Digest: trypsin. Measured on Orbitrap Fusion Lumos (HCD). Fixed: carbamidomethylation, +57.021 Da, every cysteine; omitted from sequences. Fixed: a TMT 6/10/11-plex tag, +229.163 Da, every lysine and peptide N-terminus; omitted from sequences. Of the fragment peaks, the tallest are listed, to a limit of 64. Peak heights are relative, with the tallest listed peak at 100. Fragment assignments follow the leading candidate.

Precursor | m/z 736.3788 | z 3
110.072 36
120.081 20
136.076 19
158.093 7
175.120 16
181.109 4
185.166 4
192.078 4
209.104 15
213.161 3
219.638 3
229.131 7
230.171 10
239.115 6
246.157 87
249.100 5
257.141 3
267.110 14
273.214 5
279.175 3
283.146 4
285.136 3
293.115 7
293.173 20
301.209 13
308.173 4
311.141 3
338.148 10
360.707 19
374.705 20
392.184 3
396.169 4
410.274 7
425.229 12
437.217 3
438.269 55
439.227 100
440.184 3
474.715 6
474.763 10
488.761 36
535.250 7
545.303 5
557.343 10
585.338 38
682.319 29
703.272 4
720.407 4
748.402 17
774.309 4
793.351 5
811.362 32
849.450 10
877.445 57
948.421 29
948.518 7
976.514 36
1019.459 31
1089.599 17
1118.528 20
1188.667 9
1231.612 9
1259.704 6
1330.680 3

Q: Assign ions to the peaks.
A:
y1+	175.12
y2+	246.16
y5+	535.25
y6+	682.32
y7+	811.36
y8+	948.42
y8++	474.72
y9+	1019.46
y10+	1118.53
y11+	1231.61
y12+	1330.68
b1+	301.21
b2+	438.27
b2++	219.64
b3+	585.34
b3++	293.17
b4+	748.40
b4++	374.71
b5+	877.45
b5++	439.23
b6+	976.51
b6++	488.76
b7+	1089.60
b7++	545.30
b8+	1188.67
b9+	1259.70
y1-NH3+	158.09
y2-NH3+	229.13
y7-H2O+	793.35
a1+	273.21
a2+	410.27
a3+	557.34
a4+	720.41
a5+	849.45
a6+	948.52
internal AH-CO	181.11
internal VI-CO	185.17
internal AH	209.10
internal VI	213.16
internal HE-CO	239.12
internal HE-H2O	249.10
internal HF-CO	257.14
internal HE	267.11
internal FY-CO	283.15
internal HF	285.14
internal YE	293.12
internal VAH	308.17
internal FY	311.14
internal AHE	338.15
internal YEV	392.18
internal VAHE	437.22
internal FYE	440.18
H immonium	110.07
F immonium	120.08
Y immonium	136.08
tag ion	230.17

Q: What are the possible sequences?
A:
- AHFYEVIVAHEFSSDAR (prob. 0.99)

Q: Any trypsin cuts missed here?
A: No missed sites.

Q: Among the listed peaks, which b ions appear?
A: b1, b2, b3, b4, b5, b6, b7, b8 and b9.

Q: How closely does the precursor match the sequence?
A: Against the calculated m/z of 736.3743, the error is +6.1 ppm.